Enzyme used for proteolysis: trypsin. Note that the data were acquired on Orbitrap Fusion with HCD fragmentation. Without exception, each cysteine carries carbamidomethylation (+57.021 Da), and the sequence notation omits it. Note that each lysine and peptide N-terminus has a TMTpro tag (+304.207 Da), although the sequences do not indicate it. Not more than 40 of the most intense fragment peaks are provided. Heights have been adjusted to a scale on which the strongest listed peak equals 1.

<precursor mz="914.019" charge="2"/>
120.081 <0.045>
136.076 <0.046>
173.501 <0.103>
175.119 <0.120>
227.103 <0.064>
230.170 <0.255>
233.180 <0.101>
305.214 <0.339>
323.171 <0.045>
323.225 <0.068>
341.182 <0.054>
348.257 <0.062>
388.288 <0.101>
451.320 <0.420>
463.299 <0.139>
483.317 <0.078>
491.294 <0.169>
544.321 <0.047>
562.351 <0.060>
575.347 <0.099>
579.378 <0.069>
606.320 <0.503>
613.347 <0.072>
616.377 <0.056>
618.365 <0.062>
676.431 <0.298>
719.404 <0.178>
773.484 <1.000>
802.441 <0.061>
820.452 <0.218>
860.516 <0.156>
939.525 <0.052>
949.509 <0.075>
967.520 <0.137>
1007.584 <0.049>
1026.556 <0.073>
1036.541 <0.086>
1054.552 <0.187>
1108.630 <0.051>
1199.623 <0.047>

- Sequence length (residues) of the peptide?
  Number of residues: 10.

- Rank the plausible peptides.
  WDLTFSPPQK
Assignment confidence: 99%
Not ruled out: n/a

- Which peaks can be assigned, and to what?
  120.081 [immonium F], 305.214 [whole tag], 323.171 [internal-PPQ], 451.320 [y1], 463.299 [a1], 491.294 [b1], 562.351 [y2-NH3], 579.378 [y2], 606.320 [b2], 676.431 [y3], 719.404 [b3], 773.484 [y4], 802.441 [b4-H2O], 820.452 [b4], 860.516 [y5], 939.525 [a5], 949.509 [b5-H2O], 967.520 [b5], 1007.584 [y6], 1026.556 [a6], 1036.541 [b6-H2O], 1054.552 [b6], 1108.630 [y7]

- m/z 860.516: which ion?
  m/z 860.516 corresponds to y5, i.e. the last 5 residues (SPPQK), charge 1+.

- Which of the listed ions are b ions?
  b1, b2, b3, b4, b5 and b6.